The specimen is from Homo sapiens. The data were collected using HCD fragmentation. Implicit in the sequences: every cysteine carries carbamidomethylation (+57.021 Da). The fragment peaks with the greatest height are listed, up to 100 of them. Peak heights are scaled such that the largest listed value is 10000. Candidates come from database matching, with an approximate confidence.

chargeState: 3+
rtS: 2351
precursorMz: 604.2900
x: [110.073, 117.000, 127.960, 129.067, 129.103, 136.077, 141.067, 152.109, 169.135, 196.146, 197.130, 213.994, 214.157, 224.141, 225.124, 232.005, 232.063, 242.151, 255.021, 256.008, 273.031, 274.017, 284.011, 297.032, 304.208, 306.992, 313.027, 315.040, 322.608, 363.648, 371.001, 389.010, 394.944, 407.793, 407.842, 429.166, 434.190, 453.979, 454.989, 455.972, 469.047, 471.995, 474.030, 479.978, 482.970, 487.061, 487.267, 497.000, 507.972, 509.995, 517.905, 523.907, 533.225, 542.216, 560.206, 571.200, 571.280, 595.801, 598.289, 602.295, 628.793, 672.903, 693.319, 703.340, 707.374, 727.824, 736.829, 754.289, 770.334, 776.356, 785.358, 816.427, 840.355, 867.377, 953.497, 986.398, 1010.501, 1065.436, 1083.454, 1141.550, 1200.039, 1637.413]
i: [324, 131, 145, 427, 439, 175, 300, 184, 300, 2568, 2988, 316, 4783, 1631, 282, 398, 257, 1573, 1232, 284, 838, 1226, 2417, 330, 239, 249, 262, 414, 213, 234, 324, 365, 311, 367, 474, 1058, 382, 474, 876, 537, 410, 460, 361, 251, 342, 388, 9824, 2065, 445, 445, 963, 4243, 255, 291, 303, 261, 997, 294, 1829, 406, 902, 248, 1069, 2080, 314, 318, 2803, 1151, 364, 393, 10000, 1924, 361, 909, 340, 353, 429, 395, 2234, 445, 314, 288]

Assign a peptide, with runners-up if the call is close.
QLPSEDMGHLTDPQSR (99%)

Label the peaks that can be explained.
immonium H (110.07); a2 (214.16); b2-H2O (224.14); b2-NH3 (225.12); b2 (242.15); internal PSED (429.17); y4 (487.27); y14^3+ (523.91); internal PSEDM (560.21); y10^2+ (571.28); prec-H2O^3+ (598.29); y5 (602.30); y11^2+ (628.79); y12^2+ (693.32); y6 (703.34); y13-H2O^2+ (727.82); y13^2+ (736.83); y14-H2O^2+ (776.36); y14^2+ (785.36); y7 (816.43); b8-H2O (840.36); y8 (953.50); y9 (1010.50); y10 (1141.55)